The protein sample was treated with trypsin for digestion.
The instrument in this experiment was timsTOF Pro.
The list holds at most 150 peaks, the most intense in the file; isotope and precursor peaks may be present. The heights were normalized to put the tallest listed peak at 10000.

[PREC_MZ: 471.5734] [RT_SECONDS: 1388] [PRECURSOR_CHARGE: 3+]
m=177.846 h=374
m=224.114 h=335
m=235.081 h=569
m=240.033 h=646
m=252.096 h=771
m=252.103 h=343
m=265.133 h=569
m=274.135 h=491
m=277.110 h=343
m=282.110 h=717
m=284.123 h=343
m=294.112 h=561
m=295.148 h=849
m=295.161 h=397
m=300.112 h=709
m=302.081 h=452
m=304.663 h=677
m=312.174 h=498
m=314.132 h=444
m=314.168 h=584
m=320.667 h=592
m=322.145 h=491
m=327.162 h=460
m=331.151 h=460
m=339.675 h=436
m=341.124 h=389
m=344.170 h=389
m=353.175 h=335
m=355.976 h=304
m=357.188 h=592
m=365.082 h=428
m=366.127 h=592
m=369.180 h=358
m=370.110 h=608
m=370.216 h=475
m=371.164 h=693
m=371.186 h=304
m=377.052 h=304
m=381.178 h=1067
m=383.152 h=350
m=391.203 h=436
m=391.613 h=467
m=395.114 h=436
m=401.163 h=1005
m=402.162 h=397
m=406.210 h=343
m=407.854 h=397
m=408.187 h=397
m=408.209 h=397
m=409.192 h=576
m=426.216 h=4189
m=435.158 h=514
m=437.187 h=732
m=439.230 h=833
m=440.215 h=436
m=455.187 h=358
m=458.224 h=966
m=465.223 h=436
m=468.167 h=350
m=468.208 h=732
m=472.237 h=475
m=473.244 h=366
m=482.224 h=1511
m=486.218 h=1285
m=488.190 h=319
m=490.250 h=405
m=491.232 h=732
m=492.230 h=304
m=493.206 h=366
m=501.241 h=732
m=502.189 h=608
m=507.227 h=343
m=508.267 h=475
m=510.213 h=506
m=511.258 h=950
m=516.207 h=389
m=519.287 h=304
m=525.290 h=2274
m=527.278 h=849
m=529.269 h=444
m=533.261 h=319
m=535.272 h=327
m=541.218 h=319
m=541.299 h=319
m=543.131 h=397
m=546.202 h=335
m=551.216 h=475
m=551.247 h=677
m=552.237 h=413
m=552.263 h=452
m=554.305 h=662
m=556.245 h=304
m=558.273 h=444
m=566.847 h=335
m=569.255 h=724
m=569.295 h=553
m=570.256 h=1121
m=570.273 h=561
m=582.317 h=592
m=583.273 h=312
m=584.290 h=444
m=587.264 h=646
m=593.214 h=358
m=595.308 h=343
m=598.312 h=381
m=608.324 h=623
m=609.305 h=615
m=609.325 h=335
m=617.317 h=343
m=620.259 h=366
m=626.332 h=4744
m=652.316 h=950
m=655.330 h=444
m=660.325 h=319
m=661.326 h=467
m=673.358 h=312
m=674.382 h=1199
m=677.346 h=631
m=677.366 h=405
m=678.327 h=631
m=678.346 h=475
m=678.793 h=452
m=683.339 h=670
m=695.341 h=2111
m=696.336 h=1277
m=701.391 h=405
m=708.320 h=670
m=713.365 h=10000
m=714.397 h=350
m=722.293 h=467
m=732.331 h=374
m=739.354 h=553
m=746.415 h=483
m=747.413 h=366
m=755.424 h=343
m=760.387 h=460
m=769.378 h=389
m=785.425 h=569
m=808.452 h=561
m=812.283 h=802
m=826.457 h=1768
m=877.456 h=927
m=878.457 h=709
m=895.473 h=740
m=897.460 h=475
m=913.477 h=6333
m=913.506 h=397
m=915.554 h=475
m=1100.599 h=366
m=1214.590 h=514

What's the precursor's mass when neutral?
1411.698 Da, found by subtracting 1.00728 from the m/z and multiplying the difference by 3.

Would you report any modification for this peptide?
No.

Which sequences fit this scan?
TPDSVSISTVNHR
Certainty: very strong

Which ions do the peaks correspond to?
  713.365 y6
  913.477 y8
  626.332 y5
  426.216 y3
  525.290 y4
  695.341 y6-18
  826.457 y7
  482.224 b5-18
  486.218 int. PDSVS
  401.163 b4
  295.148 y2-17
  895.473 y8-18
  569.255 b6-18
  304.663 y5-18^2
  587.264 b6
  608.324 y5-18
  609.305 y5-17
  357.188 y6^2
  409.192 y3-17
  1214.590 y11
  312.174 y2
  274.135 int. SVS
  508.267 y4-17
  314.132 b3
  408.209 y3-18
  769.378 b8-18
  383.152 b4-18
  609.325 y5-18 13C

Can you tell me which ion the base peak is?
The peak at m/z 713.365 is the ion y6, which here means the last 6 residues (STVNHR), charge 1+.